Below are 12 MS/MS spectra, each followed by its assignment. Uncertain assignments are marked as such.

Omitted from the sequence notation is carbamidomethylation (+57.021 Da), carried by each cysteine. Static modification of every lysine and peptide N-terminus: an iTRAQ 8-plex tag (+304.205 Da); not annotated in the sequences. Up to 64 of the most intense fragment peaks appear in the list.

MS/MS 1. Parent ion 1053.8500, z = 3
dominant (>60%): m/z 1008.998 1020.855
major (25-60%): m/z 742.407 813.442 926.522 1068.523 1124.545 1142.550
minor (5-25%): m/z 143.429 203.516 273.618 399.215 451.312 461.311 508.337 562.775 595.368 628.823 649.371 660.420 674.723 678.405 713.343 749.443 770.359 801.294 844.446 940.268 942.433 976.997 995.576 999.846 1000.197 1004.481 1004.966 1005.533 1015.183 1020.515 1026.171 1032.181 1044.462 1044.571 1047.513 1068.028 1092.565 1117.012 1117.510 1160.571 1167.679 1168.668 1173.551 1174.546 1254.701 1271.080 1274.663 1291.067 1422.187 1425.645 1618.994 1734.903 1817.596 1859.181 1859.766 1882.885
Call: RAQS[+79.9663]DSIPDATSGM[+15.9949]SSLQLAM[+15.9949]SGK picked at isotope +1
Match confidence: 0.80
Not ruled out: RAQSDS[+79.9663]IPDATSGM[+15.9949]SSLQLAM[+15.9949]SGK picked at isotope +1 [0.15]
The fragments leave the site open.
Precursor neutral mass: 3158.528 Da (M+1 peak)
Ion assignments (top candidate): 451.312 -> y1 | 461.311 -> b1 | 508.337 -> y2 | 562.775 -> b7-H2O 2+ | 595.368 -> y3 | 628.823 -> b9-H3PO4 2+ | 660.420 -> b3 | 678.405 -> y4-CH4SO | 713.343 -> b10 2+ | 742.407 -> y4 | 749.443 -> y5-CH4SO | 813.442 -> y5 | 844.446 -> b5-H3PO4 | 926.522 -> y6 | 942.433 -> b5 | 976.997 -> y17-CH4SO 2+ | 1008.998 -> y17 2+ | 1020.855 -> precursor-H3PO4 3+ | 1032.181 -> precursor-CH4SO 3+ | 1044.462 -> b17-NH3 2+ | 1044.571 -> b7-H3PO4 | 1047.513 -> precursor-H2O 3+ | 1068.028 -> b18-H3PO4 2+ | 1068.523 -> b18-H3PO4 2+ isotope | 1117.012 -> b18 2+ | 1117.510 -> b18 2+ isotope | 1124.545 -> b7-H2O | 1142.550 -> b7 | 1167.679 -> y8 | 1168.668 -> y8 isotope | 1173.551 -> b19 2+ | 1254.701 -> y9 | 1425.645 -> b10

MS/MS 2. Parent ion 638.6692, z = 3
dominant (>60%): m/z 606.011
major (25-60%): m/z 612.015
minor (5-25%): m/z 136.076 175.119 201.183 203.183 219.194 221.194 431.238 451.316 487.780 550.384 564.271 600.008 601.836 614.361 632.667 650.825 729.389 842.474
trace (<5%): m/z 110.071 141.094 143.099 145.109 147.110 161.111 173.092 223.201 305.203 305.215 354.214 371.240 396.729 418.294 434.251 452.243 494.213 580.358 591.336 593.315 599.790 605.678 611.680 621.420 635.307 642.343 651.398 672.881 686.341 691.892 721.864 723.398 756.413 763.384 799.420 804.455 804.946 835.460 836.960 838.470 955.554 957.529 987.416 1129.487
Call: ETTRS[+79.9663]LIDAATPVR
Match confidence: 0.90
Cleavages seen: 10 of 13; Precursor neutral mass: 1912.986 Da
Ion assignments: 173.092 -> internal-AT | 175.119 -> y1 | 305.215 -> tag ion | 354.214 -> y3-NH3 | 371.240 -> y3 | 396.729 -> b4 2+ | 431.238 -> b5-H3PO4 2+ | 434.251 -> b1 | 487.780 -> b6-H3PO4 2+ | 593.315 -> b7 2+ | 601.836 -> b8-H3PO4 2+ | 606.011 -> precursor-H3PO4 3+ | 614.361 -> y6 | 632.667 -> precursor-H2O 3+ | 650.825 -> b8 2+ | 672.881 -> b10-H3PO4 2+ | 686.341 -> b9 2+ | 691.892 -> y13-H3PO4 2+ | 721.864 -> b10 2+ | 723.398 -> b11-H3PO4 2+ | 729.389 -> y7 | 763.384 -> b11-H2O 2+ | 842.474 -> y8 | 955.554 -> y9

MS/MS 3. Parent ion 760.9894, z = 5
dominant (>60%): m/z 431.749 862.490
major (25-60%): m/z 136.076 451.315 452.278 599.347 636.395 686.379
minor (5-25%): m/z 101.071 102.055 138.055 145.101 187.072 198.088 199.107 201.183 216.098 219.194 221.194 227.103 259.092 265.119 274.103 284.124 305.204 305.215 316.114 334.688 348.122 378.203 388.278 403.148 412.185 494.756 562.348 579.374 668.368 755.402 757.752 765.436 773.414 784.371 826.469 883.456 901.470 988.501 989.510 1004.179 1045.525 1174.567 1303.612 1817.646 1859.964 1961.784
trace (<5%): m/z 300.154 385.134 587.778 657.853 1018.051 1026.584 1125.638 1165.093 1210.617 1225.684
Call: FFSSQSGEEYTSLEKYVEAM[+15.9949]PEGQK picked at isotope +1
Match confidence: 0.99
Cleavages seen: 15 of 24; Precursor neutral mass: 3799.911 Da (M+1 peak)
Ion assignments: 101.071 -> imm(Q) | 102.055 -> imm(E) | 136.076 -> imm(Y) | 187.072 -> internal-GE | 198.088 -> internal-SQ-H2O | 199.107 -> internal-PE-CO | 216.098 -> internal-SQ | 227.103 -> internal-PE | 259.092 -> internal-EE | 265.119 -> internal-YT | 274.103 -> internal-SGE | 284.124 -> internal-PEG | 300.154 -> internal-VEA | 305.215 -> tag ion | 316.114 -> internal-GEE | 348.122 -> internal-EAM[+15.9949] | 403.148 -> internal-SGEE | 412.185 -> internal-PEGQ | 431.749 -> y5 2+ | 451.315 -> y1 | 452.278 -> b1 | 562.348 -> y2-NH3 | 579.374 -> y2 | 599.347 -> b2 | 636.395 -> y3 | 668.368 -> b3-H2O | 686.379 -> b3 | 755.402 -> b4-H2O | 765.436 -> y4 | 773.414 -> b4 | 862.490 -> y5 | 883.456 -> b5-H2O | 901.470 -> b5 | 988.501 -> b6 | 989.510 -> b6 isotope | 1045.525 -> b7 | 1165.093 -> b15 2+ | 1174.567 -> b8 | 1303.612 -> b9

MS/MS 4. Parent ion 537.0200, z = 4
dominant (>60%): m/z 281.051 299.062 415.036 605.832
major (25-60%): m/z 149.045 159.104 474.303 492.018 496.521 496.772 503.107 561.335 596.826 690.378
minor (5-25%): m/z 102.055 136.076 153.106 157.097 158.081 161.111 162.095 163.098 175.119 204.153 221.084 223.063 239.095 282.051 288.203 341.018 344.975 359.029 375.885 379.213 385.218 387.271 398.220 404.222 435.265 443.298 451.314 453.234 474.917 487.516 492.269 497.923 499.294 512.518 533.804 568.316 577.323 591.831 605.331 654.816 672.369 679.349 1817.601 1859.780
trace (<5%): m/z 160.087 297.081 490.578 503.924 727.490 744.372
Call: RLHSAQS[+79.9663]SGM[+15.9949]ESSVLR
Match confidence: 0.85
Not ruled out: RLHSAQSS[+79.9663]GM[+15.9949]ESSVLR [0.15]
The fragments leave the site open.
Cleavages seen: 9 of 15; Precursor neutral mass: 2144.051 Da
Ion assignments (top candidate): 102.055 -> imm(E) | 175.119 -> y1 | 288.203 -> y2 | 387.271 -> y3 | 435.265 -> b5 2+ | 474.303 -> y4 | 499.294 -> b6 2+ | 512.518 -> precursor-H3PO4 4+ | 533.804 -> b7-H3PO4 2+ | 561.335 -> y5 | 577.323 -> b8-H3PO4 2+ | 605.832 -> b9-H3PO4 2+ | 654.816 -> b9 2+ | 672.369 -> y6-H2O | 679.349 -> b10-H3PO4 2+ | 690.378 -> y6

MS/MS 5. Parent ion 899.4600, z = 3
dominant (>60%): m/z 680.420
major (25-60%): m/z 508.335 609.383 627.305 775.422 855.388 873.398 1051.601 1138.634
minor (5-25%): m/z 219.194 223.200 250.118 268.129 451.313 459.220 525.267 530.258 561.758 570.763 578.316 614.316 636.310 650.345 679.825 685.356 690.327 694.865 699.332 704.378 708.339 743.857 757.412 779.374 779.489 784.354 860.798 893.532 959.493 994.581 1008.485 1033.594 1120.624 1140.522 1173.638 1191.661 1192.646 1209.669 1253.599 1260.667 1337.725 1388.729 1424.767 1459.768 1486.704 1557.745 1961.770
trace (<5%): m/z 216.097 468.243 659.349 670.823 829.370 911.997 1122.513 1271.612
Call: unidentified
Precursor neutral mass: 2695.358 Da

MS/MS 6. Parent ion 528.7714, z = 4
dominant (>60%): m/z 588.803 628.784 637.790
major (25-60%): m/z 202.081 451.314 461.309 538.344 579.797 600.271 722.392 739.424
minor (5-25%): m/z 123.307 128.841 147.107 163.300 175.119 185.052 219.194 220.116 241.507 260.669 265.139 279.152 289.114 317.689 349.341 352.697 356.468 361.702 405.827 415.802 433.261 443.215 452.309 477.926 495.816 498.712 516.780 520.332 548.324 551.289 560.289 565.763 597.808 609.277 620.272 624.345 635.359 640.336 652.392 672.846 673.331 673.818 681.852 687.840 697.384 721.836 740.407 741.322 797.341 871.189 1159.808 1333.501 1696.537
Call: RPSFGS[+79.9663]GGSGVSNSK
Match confidence: 0.80
Not ruled out: RPS[+79.9663]FGSGGSGVSNSK [0.20]
The fragments leave the site open.
Precursor neutral mass: 2111.056 Da
Ion assignments (top candidate): 202.081 -> internal-SN | 260.669 -> y2-H2O 2+ | 289.114 -> internal-SNS | 317.689 -> y3-H2O 2+ | 361.702 -> y4-NH3 2+ | 451.314 -> y1 | 461.309 -> b1 | 516.780 -> b8-H3PO4 2+ | 520.332 -> y2-H2O | 538.344 -> y2 | 560.289 -> b9-H3PO4 2+ | 565.763 -> b8 2+ | 588.803 -> b10-H3PO4 2+ | 600.271 -> b9-H2O 2+ | 609.277 -> b9 2+ | 628.784 -> b10-H2O 2+ | 635.359 -> y3-NH3 | 637.790 -> b10 2+ | 652.392 -> y3 | 681.852 -> b12-H3PO4 2+ | 721.836 -> b12-H2O 2+ | 722.392 -> y4-NH3 | 739.424 -> y4

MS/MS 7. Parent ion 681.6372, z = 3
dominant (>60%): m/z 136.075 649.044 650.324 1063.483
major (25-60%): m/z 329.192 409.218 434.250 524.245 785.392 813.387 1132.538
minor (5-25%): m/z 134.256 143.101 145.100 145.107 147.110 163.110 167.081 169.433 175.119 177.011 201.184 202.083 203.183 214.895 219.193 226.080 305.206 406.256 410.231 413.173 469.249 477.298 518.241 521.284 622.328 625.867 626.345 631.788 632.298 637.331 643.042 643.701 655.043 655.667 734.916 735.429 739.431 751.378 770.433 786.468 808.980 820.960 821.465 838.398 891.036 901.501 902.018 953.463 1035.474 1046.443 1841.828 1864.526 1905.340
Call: ESEYPS[+79.9663]QSNIDFSR
Match confidence: 0.85
Not ruled out: ESEYPSQS[+79.9663]NIDFSR [0.10]
The fragments leave the site open.
Cleavages seen: 10 of 13; Precursor neutral mass: 2041.890 Da
Ion assignments (top candidate): 136.075 -> imm(Y) | 175.119 -> y1 | 202.083 -> internal-SN | 305.206 -> tag ion | 406.256 -> a1 | 409.218 -> y3 | 434.250 -> b1 | 518.241 -> y9-H3PO4 2+ | 521.284 -> b2 | 524.245 -> y4 | 622.328 -> a3 | 637.331 -> y5 | 650.324 -> b3 | 751.378 -> y6 | 785.392 -> a4 | 813.387 -> b4 | 838.398 -> y7 | 1035.474 -> y9-H3PO4 | 1132.538 -> y10-H3PO4

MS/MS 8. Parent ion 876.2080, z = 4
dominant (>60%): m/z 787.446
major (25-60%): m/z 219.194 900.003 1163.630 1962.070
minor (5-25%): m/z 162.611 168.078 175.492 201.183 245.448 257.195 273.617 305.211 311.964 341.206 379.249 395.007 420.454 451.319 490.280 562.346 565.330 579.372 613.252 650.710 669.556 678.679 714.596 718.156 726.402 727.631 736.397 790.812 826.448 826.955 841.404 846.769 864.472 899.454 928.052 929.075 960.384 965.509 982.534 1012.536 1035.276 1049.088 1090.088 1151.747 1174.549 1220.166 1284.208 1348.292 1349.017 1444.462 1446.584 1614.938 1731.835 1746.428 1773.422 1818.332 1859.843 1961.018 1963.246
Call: unknown
Precursor neutral mass: 3500.803 Da

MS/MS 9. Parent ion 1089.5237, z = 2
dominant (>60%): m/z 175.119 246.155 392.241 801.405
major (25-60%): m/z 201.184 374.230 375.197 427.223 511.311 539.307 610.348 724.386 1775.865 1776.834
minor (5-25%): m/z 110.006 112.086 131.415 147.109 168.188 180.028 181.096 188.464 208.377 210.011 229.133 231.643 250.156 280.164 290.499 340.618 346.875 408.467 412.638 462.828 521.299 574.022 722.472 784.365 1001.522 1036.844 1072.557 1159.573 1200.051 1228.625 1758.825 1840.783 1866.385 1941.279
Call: SFANQS[+79.9663]SASLPTVEEAR
Match confidence: 0.90
Not ruled out: SFANQSS[+79.9663]ASLPTVEEAR [0.10]
The fragments leave the site open.
Cleavages seen: 11 of 16; Precursor neutral mass: 2177.033 Da
Ion assignments (top candidate): 112.086 -> imm(R-NH3) | 175.119 -> y1 | 229.133 -> y2-NH3 | 246.155 -> y2 | 375.197 -> y3 | 392.241 -> b1 | 427.223 -> internal-PTVE | 511.311 -> a2 | 521.299 -> b2-H2O | 539.307 -> b2 | 610.348 -> b3 | 724.386 -> b4 | 784.365 -> y7-NH3 | 801.405 -> y7 | 1001.522 -> y9 | 1072.557 -> y10 | 1159.573 -> y11 | 1228.625 -> y12-H3PO4

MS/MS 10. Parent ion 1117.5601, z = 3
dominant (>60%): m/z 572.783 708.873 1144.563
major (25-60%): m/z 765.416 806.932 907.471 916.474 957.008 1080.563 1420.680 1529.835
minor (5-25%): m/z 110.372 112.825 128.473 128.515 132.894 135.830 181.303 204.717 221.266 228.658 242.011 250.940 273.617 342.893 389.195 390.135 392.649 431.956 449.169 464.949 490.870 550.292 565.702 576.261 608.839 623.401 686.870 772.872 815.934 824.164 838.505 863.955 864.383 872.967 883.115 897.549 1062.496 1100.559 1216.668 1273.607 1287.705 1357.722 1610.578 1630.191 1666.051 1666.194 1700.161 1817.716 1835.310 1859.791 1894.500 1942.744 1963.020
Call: not identified
Precursor neutral mass: 3349.658 Da

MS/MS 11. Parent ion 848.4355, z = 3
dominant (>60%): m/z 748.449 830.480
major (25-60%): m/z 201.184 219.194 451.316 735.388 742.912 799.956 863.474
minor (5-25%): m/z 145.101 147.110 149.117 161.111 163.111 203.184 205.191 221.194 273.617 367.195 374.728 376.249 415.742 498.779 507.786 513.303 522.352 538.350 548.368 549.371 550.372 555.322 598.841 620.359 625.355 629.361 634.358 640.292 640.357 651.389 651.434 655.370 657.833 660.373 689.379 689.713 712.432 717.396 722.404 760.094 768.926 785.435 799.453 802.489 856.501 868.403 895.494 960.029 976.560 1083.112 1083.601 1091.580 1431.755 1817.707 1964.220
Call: AHFGLPS[+79.9663]ISASDIDPEAK
Match confidence: 0.80
Not ruled out: AHFGLPSIS[+79.9663]ASDIDPEAK [0.20]
The fragments leave the site open.
Precursor neutral mass: 2542.285 Da
Ion assignments (top candidate): 374.728 -> y4 2+ | 376.249 -> b1 | 415.742 -> b5 2+ | 451.316 -> y1 | 498.779 -> b7-H3PO4 2+ | 513.303 -> b2 | 522.352 -> y2 | 555.322 -> b8-H3PO4 2+ | 598.841 -> b9-H3PO4 2+ | 634.358 -> y3-NH3 | 651.389 -> y3 | 660.373 -> b3 | 717.396 -> b4 | 735.388 -> b12-H3PO4 2+ | 748.449 -> y4 | 802.489 -> a5 | 830.480 -> b5 | 863.474 -> y5 | 976.560 -> y6 | 1091.580 -> y7 | 1431.755 -> y11-H2O

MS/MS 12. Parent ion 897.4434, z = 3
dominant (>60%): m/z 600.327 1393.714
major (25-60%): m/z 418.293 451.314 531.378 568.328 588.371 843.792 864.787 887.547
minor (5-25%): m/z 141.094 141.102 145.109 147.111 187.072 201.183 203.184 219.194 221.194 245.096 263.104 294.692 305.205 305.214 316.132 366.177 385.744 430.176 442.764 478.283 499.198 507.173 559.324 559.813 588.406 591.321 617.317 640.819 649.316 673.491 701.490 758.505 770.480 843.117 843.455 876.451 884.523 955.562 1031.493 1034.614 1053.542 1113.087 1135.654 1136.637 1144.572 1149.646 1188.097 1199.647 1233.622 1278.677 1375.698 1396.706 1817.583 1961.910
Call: LLGLGEFDEDPM[+15.9949]ANS[+79.9663]LHK
Match confidence: 0.80
Not ruled out: LLGLGEFDEDP[+15.9949]MANS[+79.9663]LHK [0.20]
The fragments leave the site open.
Precursor neutral mass: 2689.308 Da
Ion assignments (top candidate): 187.072 -> internal-GE | 245.096 -> internal-PM[+15.9949] | 263.104 -> internal-FD | 294.692 -> y2 2+ | 305.214 -> tag ion | 316.132 -> internal-PM[+15.9949]A | 385.744 -> y4-H3PO4 2+ | 418.293 -> b1 | 430.176 -> internal-PM[+15.9949]AN | 442.764 -> y5-H3PO4 2+ | 451.314 -> y1 | 478.283 -> y6-H3PO4 2+ | 507.173 -> internal-FDED | 531.378 -> b2 | 588.371 -> y2 | 588.406 -> b3 | 600.327 -> y8-H3PO4 2+ | 617.317 -> y8-CH4SO 2+ | 649.316 -> y8 2+ | 673.491 -> a4 | 701.490 -> b4 | 758.505 -> b5 | 770.480 -> y4-H3PO4 | 864.787 -> precursor-H3PO4 3+ | 884.523 -> y5-H3PO4 | 887.547 -> b6 | 955.562 -> y6-H3PO4 | 1031.493 -> y16-H3PO4 2+ | 1034.614 -> b7 | 1053.542 -> y6 | 1149.646 -> b8 | 1199.647 -> y8-H3PO4 | 1233.622 -> y8-CH4SO | 1278.677 -> b9 | 1375.698 -> b10-H2O | 1393.714 -> b10

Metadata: Source species: Phaeodactylum tricornutum. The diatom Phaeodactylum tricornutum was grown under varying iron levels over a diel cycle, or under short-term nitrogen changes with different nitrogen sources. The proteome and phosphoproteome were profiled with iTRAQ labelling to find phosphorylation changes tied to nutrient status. The measurements were made on LTQ Orbitrap Velos.